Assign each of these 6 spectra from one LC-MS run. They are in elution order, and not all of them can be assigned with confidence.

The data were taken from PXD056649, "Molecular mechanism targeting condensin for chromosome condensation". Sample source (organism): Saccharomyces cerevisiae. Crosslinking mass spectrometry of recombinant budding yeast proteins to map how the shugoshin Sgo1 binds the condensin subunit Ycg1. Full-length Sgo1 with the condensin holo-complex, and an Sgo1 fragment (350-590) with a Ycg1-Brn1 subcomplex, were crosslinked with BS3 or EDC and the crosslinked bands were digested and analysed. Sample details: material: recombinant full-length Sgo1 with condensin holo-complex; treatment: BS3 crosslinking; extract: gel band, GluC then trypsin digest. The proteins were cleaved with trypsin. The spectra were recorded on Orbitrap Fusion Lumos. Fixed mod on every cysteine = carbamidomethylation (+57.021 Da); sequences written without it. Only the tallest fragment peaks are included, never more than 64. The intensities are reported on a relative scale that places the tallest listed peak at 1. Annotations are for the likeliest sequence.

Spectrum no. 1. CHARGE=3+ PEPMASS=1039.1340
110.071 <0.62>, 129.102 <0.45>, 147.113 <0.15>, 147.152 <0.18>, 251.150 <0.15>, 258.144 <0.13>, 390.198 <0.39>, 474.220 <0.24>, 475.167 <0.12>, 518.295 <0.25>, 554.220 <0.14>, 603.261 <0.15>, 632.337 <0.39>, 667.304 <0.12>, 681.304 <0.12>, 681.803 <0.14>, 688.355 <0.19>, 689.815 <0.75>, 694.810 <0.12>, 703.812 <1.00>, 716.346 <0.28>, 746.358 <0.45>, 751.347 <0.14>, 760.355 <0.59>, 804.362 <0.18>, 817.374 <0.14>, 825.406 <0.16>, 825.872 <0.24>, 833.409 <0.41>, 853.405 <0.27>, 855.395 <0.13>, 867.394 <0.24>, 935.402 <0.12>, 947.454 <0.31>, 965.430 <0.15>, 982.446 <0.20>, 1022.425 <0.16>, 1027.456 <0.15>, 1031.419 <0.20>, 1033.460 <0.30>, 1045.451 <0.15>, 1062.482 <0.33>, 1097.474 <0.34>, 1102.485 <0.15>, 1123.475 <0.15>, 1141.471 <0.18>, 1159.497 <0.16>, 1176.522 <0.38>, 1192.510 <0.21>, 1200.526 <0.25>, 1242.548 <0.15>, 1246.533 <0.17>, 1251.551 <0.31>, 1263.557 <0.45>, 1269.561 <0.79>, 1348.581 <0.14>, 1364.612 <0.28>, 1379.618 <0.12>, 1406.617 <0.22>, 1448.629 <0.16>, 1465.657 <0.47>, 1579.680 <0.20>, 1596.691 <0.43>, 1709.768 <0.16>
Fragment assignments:
- y1, 147.113
- y3, 390.198
- y4, 518.295
- y5, 632.337
- y7, 833.409
- y8, 947.454
- y9, 1062.482
- y10, 1176.522
- y11, 1263.557
- y12, 1364.612
- y13, 1465.657
- y14, 1596.691
- y15, 1709.768
- y15++, 855.395
- y21++, 1200.526
- b4, 474.220
- b5, 603.261
- b6, 716.346
- b7, 853.405
- b8, 982.446
- b9, 1097.474
- b11, 1269.561
- b12, 1406.617
- b12++, 703.812
- b13++, 760.355
- b14++, 825.872
- b18++, 1027.456
- y1-H2O, 129.102
- y2-H2O, 258.144
- y9-NH3, 1045.451
- y10-NH3, 1159.497
- y11-NH3, 1246.533
- y13-NH3, 1448.629
- y20-NH3++, 1123.475
- b8-NH3, 965.430
- b11-H2O, 1251.551
- b12-H2O++, 694.810
- b13-H2O++, 751.347
- b15-H2O++, 867.394
- a6, 688.355
- a7, 825.406
- precursor-NH3+++, 1033.460
- IH internal, 251.150
- TEDE internal, 475.167
- imm(H), 110.071
Shortlist:
1. KTEDEIHEDTAHLMTTSNN[Deamidated]NSNNKNEK, 45%
2. KTEDEIHEDTAHLMTTSNNN[Deamidated]SNNKNEK, 40%
3. KTEDEIHEDTAHLMTTSNNNSN[Deamidated]NKNEK, 10%
Source protein: Shugoshin (SGO1, Q08490) | Protein positions: 449-475

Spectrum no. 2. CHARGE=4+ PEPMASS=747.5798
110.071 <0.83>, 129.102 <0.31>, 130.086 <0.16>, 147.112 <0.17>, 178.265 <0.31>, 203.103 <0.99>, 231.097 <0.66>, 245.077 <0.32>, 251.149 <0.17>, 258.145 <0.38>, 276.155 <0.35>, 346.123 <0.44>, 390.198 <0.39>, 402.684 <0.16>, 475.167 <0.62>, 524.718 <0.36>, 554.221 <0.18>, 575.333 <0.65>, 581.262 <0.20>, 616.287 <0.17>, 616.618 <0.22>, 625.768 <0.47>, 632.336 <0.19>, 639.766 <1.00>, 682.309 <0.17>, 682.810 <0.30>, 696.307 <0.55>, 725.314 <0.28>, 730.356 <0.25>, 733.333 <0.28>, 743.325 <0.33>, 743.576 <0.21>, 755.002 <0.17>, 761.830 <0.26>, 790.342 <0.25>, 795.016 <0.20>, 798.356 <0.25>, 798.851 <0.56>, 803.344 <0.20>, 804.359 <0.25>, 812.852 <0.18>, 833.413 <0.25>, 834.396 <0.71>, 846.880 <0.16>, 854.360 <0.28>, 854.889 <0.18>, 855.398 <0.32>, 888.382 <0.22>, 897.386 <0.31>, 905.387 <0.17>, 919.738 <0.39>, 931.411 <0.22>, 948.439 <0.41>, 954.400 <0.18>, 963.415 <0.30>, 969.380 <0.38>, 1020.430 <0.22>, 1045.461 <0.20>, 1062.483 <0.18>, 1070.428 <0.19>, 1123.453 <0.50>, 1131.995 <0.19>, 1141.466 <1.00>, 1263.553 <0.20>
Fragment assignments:
- y1, 147.112
- y2, 276.155
- y3, 390.198
- y5, 632.336
- y7, 834.396
- y8, 948.439
- y9, 1062.483
- y11, 1263.553
- y12++, 682.810
- y13++, 733.333
- y14++, 798.851
- y15++, 855.398
- y16+++, 616.287
- y20++, 1131.995
- y20+++, 755.002
- y24+++, 919.738
- b2, 231.097
- b3, 346.123
- b4, 475.167
- b6, 725.314
- b7, 854.360
- b8, 969.380
- b9, 1070.428
- b10, 1141.466
- b11++, 639.766
- b12++, 696.307
- b13++, 761.830
- b17++, 963.415
- b18++, 1020.430
- y1-H2O, 129.102
- y1-NH3, 130.086
- y2-H2O, 258.145
- y8-NH3, 931.411
- y9-NH3, 1045.461
- y14-NH3++, 790.342
- y15-NH3++, 846.880
- b10-H2O, 1123.453
- b14-H2O++, 803.344
- b16-H2O++, 897.386
- b17-H2O++, 954.400
- a2, 203.103
- precursor-NH3++++, 743.325
- ED internal, 245.077
- IH internal, 251.149
- imm(H), 110.071
- y16+++ M+1, 616.618
- precursor-NH3++++ M+1, 743.576
Shortlist:
1. TEDEIHEDTAHLMTTSNNNSN[Deamidated]NKNEK, 70%
2. TEDEIHEDTAHLMTTSNNN[Deamidated]SNNKNEK, 20%
3. TEDEIHEDTAHLMTTSNNNSNN[Deamidated]KNEK, 5%
Source protein: Shugoshin (SGO1, Q08490) | Protein positions: 450-475

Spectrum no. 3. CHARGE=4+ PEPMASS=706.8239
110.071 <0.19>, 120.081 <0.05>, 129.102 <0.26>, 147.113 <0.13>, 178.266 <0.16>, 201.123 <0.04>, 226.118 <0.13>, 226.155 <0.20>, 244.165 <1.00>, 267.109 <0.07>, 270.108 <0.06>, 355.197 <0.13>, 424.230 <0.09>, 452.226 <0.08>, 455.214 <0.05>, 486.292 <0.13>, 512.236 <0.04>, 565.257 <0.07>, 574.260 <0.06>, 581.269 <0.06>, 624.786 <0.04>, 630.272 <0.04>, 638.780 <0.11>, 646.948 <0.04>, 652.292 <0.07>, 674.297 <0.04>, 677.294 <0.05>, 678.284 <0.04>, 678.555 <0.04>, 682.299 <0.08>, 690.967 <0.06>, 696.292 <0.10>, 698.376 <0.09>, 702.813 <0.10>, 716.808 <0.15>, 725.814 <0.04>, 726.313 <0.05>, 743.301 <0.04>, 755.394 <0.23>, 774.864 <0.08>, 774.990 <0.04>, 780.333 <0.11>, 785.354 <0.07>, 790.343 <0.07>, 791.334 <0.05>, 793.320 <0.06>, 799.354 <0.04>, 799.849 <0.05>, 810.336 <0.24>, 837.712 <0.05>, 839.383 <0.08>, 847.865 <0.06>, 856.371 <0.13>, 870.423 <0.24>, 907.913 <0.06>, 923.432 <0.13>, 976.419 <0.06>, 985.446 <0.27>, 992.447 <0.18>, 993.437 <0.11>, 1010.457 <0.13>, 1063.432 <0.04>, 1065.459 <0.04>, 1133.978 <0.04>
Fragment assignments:
- y1, 147.113
- y2, 244.165
- y4, 486.292
- y6, 698.376
- y7, 755.394
- y8, 870.423
- y9, 985.446
- y14++, 774.864
- y15++, 839.383
- y16++, 907.913
- y24++++, 678.555
- b2, 201.123
- b4, 452.226
- b5, 581.269
- b6, 696.292
- b7, 810.336
- b8, 923.432
- b9, 1010.457
- b10++, 574.260
- b11++, 638.780
- b12++, 682.299
- b13++, 725.814
- b14++, 799.354
- b15++, 856.371
- b17+++, 652.292
- b21+++, 780.333
- y1-H2O, 129.102
- y2-H2O, 226.155
- y3-H2O, 355.197
- b6-H2O, 678.284
- b7-NH3, 793.320
- b9-H2O, 992.447
- b9-NH3, 993.437
- b10-H2O++, 565.257
- b11-NH3++, 630.272
- b13-H2O++, 716.808
- b14-H2O++, 790.343
- b15-NH3++, 847.865
- a4, 424.230
- HE internal, 267.109
- DGP internal, 270.108
- PDLE internal, 455.214
- imm(H), 110.071
- imm(F), 120.081
- b13++ M+1, 726.313
- b14++ M+1, 799.849
Shortlist:
1. LSNHEN[Deamidated]NLSHESSFNKDDGPDLEPK, 80%
2. LSNHENN[Deamidated]LSHESSFNKDDGPDLEPK, 15%
Source protein: Shugoshin (SGO1, Q08490) | Protein positions: 161-185

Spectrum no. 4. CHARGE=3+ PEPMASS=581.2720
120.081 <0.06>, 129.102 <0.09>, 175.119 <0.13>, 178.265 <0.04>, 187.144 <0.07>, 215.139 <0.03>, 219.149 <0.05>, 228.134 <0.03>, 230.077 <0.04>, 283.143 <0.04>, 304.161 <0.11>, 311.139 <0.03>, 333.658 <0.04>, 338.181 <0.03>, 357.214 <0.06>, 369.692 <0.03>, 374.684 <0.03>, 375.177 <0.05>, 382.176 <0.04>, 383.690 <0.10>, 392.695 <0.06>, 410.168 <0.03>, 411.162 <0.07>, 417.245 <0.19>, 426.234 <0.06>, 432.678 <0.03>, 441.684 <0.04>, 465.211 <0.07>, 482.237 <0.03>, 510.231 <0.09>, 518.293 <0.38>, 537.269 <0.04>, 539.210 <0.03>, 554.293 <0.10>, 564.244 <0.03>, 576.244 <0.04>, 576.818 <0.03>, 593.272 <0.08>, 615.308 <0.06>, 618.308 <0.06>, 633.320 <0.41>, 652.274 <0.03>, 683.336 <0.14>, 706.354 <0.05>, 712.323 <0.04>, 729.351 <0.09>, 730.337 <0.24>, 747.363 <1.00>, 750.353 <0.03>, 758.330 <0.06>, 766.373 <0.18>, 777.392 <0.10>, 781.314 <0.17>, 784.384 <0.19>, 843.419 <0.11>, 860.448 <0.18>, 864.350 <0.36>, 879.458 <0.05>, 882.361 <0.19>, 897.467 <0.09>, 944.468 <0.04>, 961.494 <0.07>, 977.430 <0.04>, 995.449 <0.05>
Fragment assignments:
- y1, 175.119
- y2, 304.161
- y3, 417.245
- y4, 518.293
- y5, 633.320
- y6, 747.363
- y7, 860.448
- y8, 961.494
- b3, 357.214
- b5, 652.274
- b6, 781.314
- b7, 882.361
- b7++, 441.684
- b8, 995.449
- y5-H2O, 615.308
- y6-H2O, 729.351
- y6-NH3, 730.337
- y7-NH3, 843.419
- y8-NH3, 944.468
- b4-H3PO4, 426.234
- b5-H3PO4, 554.293
- b6-H3PO4, 683.336
- b7-H3PO4, 784.384
- b7-H2O, 864.350
- b7-H3PO4++, 392.695
- b7-H2O++, 432.678
- b8-H3PO4, 897.467
- b8-H2O, 977.430
- TL-CO internal, 187.144
- TL internal, 215.139
- LN internal, 228.134
- ND internal, 230.077
Shortlist:
1. KVES[Phospho]QETLNDTIER, 98%
Mass error: +0.6 ppm | Backbone bonds with an ion: 10 of 13 | Source protein: Condensin complex subunit 1 (YCS4, Q06156) | Protein positions: 461-474 | Residues whose order the peaks leave open: K1-E3, S4-Q5

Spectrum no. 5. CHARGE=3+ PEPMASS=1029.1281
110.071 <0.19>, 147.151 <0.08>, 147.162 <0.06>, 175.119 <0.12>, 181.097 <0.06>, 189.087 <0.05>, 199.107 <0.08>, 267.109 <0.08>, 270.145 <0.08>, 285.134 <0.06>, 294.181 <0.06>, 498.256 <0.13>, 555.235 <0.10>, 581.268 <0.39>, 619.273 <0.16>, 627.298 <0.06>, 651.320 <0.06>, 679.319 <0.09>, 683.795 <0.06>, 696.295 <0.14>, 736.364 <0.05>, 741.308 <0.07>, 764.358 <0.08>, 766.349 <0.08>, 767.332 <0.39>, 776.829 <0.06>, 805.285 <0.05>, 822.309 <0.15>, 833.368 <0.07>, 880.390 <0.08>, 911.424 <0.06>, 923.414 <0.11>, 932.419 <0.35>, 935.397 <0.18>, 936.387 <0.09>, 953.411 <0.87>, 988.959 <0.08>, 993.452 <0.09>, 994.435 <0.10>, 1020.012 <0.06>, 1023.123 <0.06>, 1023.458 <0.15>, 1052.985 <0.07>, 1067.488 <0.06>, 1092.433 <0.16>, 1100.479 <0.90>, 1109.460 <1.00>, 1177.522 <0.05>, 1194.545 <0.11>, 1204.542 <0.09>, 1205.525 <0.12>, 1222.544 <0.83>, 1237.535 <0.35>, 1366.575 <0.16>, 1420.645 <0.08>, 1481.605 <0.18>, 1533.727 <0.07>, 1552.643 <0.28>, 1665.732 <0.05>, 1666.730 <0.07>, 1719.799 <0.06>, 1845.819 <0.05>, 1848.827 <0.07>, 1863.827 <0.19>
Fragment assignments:
- y1, 175.119
- y4, 581.268
- y5, 696.295
- y6, 767.332
- y7, 953.411
- y8, 1100.479
- y9, 1237.535
- y9++, 619.273
- y10, 1366.575
- y10++, 683.795
- y11, 1481.605
- y11++, 741.308
- y12, 1552.643
- y12++, 776.829
- y13, 1665.732
- y13++, 833.368
- y15, 1863.827
- y15++, 932.419
- y16++, 988.959
- b2, 189.087
- b7, 679.319
- b8, 766.349
- b9, 880.390
- b10, 994.435
- b11, 1109.460
- b11++, 555.235
- b12, 1222.544
- b14, 1420.645
- b15, 1533.727
- b17, 1719.799
- b18, 1848.827
- b19++, 993.452
- y7-H2O, 935.397
- y7-NH3, 936.387
- y15-H2O, 1845.819
- y15-H2O++, 923.414
- b3-H2O, 270.145
- b11-NH3, 1092.433
- b12-H2O, 1204.542
- b12-NH3, 1205.525
- a7, 651.320
- a12, 1194.545
- precursor-H2O+++, 1023.123
- precursor-NH3+++, 1023.458
- PT-H2O internal, 181.097
- PT internal, 199.107
- EH internal, 267.109
- HF internal, 285.134
- PTIAD internal, 498.256
- PTIADE internal, 627.298
- imm(H), 110.071
- y13 M+1, 1666.730
Shortlist:
1. STVS[Dehydrated]ANHSNNDIPTIADEHFWADNYER, 60%
2. STVSANHS[Dehydrated]NNDIPTIADEHFWADNYER, 15%
3. ST[Dehydrated]VSANHSNNDIPTIADEHFWADNYER, 5%
4. anything else, 20%

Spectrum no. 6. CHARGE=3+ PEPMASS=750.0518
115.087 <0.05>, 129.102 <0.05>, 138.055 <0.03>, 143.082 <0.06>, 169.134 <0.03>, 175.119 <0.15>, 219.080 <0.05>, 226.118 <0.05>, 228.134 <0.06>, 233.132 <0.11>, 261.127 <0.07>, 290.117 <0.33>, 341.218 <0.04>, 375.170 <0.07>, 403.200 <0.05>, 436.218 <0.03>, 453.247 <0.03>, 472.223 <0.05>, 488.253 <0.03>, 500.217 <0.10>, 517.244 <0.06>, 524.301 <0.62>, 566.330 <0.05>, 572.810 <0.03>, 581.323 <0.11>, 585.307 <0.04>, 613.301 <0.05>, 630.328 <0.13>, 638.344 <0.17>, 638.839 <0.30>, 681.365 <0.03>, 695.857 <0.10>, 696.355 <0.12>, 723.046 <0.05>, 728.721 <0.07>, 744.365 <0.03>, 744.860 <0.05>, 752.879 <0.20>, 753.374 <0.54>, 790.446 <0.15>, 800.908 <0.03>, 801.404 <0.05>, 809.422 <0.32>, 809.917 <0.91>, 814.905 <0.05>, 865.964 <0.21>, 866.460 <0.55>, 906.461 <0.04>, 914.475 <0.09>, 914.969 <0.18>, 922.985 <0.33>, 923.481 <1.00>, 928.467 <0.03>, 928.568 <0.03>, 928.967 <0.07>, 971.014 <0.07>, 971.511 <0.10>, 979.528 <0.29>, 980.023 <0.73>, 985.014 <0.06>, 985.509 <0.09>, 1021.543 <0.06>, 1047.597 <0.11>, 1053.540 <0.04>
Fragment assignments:
- y1, 175.119
- y6, 790.446
- y8, 1047.597
- y8++, 524.301
- y10++, 638.839
- y11++, 696.355
- y12++, 753.374
- y13++, 809.917
- y14++, 866.460
- y15++, 923.481
- y16++, 980.023
- y17++, 1053.540
- b2, 143.082
- b3, 290.117
- b4, 403.200
- b5, 517.244
- b6, 630.328
- y9-H2O++, 572.810
- y12-NH3++, 744.860
- y13-H2O++, 800.908
- y13-NH3++, 801.404
- y15-H2O++, 914.475
- y15-NH3++, 914.969
- y16-H2O++, 971.014
- y16-NH3++, 971.511
- y17-CH4SO++, 1021.543
- b3-CH4SO, 226.118
- b5-CH4SO, 453.247
- b5-NH3, 500.217
- b6-CH4SO, 566.330
- b6-NH3, 613.301
- a2, 115.087
- precursor-CH4SO+++, 728.721
- precursor-NH3+++, 744.365
- AM[Oxidation] internal, 219.080
- LN internal, 228.134
- M[Oxidation]L-CO internal, 233.132
- M[Oxidation]L internal, 261.127
- LNL internal, 341.218
- M[Oxidation]LN internal, 375.170
- M[Oxidation]LNL internal, 488.253
Shortlist:
1. AAM[Oxidation]LNLINDNN[Deamidated]TRPYILER, 40%
2. AAM[Oxidation]LNLIN[Deamidated]DNNTRPYILER, 40%
3. AAM[Oxidation]LNLINDN[Deamidated]NTRPYILER, 15%
Source protein: Condensin complex subunit 3 (YCG1, Q06680) | Protein positions: 225-243